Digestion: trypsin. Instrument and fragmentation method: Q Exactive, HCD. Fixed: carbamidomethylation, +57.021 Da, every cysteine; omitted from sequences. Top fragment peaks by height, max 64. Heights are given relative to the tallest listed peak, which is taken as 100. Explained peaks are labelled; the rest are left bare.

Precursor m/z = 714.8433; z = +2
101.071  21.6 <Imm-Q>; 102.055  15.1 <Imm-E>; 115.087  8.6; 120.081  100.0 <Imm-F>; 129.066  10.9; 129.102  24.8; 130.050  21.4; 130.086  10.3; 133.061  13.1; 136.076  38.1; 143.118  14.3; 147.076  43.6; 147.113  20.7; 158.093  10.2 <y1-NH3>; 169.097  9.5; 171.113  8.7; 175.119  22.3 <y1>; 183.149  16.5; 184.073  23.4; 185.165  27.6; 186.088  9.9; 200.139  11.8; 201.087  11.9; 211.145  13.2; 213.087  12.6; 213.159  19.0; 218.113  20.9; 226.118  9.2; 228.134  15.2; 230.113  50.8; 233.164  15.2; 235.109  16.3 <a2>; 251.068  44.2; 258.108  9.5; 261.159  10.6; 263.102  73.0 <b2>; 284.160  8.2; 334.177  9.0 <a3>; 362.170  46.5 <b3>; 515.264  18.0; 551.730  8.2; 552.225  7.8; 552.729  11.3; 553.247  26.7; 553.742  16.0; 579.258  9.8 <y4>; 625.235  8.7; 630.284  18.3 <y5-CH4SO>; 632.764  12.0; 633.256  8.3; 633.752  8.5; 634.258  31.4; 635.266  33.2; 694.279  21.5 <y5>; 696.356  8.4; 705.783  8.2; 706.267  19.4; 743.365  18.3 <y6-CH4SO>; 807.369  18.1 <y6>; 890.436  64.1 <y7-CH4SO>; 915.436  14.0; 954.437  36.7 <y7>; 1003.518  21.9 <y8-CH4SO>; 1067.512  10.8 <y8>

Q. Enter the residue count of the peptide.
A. Its length is 11 residues.

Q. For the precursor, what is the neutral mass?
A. Take the m/z, subtract 1.00728, multiply what remains by 2, and you get 1427.672 Da.

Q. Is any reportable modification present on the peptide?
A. Yes, the peptide bears oxidation on M10.

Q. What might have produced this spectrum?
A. FDVIFLDEQM(ox)R (almost certain, 99%)

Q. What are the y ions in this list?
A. y1, y4, y5, y6, y7 and y8.

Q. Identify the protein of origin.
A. Plastid lipid-associated protein/fibrillin conserved domain-containing protein (D9Q98_000216, A0A9D4Z1C5), residues 529 to 539.

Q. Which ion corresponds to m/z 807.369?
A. m/z 807.369 is identified as y6, representing the last 6 residues (LDEQMR), charge 1+.